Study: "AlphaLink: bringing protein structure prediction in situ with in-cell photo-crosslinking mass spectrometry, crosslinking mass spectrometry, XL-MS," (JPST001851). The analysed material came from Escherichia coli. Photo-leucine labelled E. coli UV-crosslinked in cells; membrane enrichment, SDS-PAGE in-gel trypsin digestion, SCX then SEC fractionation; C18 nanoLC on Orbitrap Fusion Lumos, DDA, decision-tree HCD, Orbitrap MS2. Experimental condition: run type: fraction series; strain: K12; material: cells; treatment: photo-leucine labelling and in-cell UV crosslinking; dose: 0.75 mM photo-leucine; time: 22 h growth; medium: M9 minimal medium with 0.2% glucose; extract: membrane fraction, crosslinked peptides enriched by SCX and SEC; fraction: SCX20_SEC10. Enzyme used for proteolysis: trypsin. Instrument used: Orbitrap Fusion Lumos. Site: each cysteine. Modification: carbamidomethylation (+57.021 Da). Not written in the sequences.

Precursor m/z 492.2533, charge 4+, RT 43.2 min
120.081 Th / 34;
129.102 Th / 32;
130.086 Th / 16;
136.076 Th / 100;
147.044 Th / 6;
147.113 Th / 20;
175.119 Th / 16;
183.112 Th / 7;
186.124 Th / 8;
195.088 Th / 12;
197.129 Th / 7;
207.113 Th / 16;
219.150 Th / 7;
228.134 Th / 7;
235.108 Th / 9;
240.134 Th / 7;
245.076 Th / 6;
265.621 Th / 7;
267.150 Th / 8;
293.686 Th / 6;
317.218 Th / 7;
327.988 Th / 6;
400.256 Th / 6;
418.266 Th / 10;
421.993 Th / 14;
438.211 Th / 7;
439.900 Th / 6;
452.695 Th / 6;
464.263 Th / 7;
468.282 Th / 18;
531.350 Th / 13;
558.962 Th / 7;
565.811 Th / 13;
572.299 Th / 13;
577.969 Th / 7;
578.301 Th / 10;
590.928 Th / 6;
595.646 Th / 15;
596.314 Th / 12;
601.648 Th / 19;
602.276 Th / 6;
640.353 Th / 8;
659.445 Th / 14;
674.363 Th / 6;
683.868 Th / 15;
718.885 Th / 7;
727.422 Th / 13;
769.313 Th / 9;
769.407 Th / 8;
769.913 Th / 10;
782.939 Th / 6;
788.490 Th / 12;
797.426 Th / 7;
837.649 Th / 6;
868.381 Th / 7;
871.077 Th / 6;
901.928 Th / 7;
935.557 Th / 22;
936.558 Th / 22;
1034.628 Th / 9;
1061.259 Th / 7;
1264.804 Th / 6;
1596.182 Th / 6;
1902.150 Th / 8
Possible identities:
  YAGHTASDEVFEKLTGIK [high]
Modifications: none; Molecular formula: C88H136N22O29; Calculated monoisotopic mass: 1964.9844 Da; Precursor error: -0.1 ppm; Share of listed intensity explained: 61%; Bonds covered: 13 of 17; Protein's organism: Escherichia coli; Order taken from the database: A6-E9, G16-I17
Peak annotations:
- 120.081: immonium F
- 129.102: y1-H2O
- 130.086: y1-NH3
- 136.076: immonium Y
- 147.113: y1
- 195.088: int GH
- 207.113: a2
- 235.108: b2
- 245.076: int DE
- 265.621: b5^2
- 317.218: y3
- 400.256: y4-H2O
- 418.266: y4
- 468.282: y8^2
- 531.350: y5
- 558.962: y15^3
- 577.969: y16^3
- 578.301: y16^3+i
- 601.648: y17^3
- 659.445: y6
- 674.363: y12-H2O^2
- 718.885: y13^2
- 769.407: y14^2
- 769.913: y14^2+i
- 788.490: y7
- 901.928: b17-NH3^2
- 935.557: y8
- 936.558: y8+i
- 1034.628: y9